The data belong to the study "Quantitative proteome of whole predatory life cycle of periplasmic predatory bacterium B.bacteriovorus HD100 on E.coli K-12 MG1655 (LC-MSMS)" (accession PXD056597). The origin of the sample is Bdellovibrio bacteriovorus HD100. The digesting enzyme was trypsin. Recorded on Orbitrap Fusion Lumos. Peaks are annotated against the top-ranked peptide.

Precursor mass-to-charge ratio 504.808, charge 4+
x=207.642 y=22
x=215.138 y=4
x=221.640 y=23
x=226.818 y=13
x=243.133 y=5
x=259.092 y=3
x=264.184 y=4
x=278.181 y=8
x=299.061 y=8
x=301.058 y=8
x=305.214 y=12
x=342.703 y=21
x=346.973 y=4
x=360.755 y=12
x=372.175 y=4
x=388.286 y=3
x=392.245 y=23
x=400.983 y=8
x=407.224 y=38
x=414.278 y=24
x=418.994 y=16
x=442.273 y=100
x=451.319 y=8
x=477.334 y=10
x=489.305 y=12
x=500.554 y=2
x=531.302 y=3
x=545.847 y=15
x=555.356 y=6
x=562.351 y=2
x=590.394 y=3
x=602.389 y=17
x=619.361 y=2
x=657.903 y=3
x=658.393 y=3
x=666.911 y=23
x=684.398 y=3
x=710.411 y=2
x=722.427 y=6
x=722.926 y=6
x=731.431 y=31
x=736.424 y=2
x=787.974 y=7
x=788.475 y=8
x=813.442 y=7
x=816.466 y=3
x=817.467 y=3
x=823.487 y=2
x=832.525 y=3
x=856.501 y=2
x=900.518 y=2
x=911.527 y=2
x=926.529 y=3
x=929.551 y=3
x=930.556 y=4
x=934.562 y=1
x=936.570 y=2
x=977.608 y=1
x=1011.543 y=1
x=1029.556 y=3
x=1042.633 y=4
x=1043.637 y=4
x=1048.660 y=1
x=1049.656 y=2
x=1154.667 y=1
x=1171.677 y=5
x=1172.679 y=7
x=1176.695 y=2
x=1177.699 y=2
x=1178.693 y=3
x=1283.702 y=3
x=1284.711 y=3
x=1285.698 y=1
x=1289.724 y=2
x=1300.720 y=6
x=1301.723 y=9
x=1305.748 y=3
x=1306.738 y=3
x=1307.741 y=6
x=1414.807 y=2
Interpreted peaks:
| m/z | ion |
|---|---|
| 215.14 | IE-CO internal |
| 221.64 | b1^2+ |
| 243.13 | IE internal |
| 259.09 | EE internal |
| 278.18 | b2^2+ |
| 305.21 | whole tag |
| 342.70 | b3^2+ |
| 360.76 | y3^2+ |
| 372.18 | IEE internal |
| 407.22 | b4^2+ |
| 414.28 | a1 |
| 442.27 | b1 |
| 451.32 | y1 |
| 489.31 | y5^2+ |
| 500.55 | precursor-NH3^4+ |
| 545.85 | y6^2+ |
| 555.36 | b2 |
| 590.39 | y2-NH3 |
| 602.39 | y7^2+ |
| 657.90 | y8-H2O^2+ |
| 658.39 | y8-NH3^2+ |
| 666.91 | y8^2+ |
| 684.40 | b3 |
| 722.43 | y9-H2O^2+ |
| 722.93 | y9-H2O^2+ iso1 |
| 731.43 | y9^2+ |
| 787.97 | y10^2+ |
| 788.48 | y10^2+ iso1 |
| 813.44 | b4 |
| 832.53 | y4-NH3 |
| 926.53 | b5 |
| 977.61 | y5 |
Peptide: [TMTpro]-HIEELIQELRK[TMTpro]
ID confidence: 0.99
Other contenders: none
Formula: C78[13C]14H156N20[15N]4O25
Cleavages seen: 8 of 10
Protein match: Phosphate import ATP-binding protein PstB (pstB, Q6MMH0)
Organism: Bdellovibrio bacteriovorus
Precursor neutral mass: 2015.203 Da